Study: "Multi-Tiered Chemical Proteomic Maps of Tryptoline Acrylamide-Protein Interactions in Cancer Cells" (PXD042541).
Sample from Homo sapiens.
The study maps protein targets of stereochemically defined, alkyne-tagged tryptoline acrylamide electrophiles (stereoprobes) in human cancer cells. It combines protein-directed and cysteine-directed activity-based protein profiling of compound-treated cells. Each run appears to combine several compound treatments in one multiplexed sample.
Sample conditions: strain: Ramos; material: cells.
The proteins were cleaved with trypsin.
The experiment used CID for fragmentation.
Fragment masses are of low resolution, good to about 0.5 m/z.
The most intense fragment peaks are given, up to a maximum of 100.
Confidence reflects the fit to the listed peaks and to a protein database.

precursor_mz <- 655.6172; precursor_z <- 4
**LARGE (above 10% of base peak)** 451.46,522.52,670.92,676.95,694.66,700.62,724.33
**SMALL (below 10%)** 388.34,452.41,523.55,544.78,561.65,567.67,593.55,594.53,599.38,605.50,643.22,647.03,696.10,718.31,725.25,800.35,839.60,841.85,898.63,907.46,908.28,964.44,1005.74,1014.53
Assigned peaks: y1 451.46 | y2 522.52 | y3 593.55 | y4 694.66 | b16²⁺ 907.46 | y1 M+1 452.41 | y2 M+1 523.55
Leading candidate: SHDPEEAIRHDVIVTIITAAK(tmtpro) (0.85)
Formula: C109[13C]7H192N30[15N]2O36
Error: +1.7 ppm
From protein: Sister chromatid cohesion protein PDS5 homolog A (PDS5A, Q29RF7)
Organism: Homo sapiens
Neutral mass: 2618.440 Da
Stretches of unproven order: S1-I16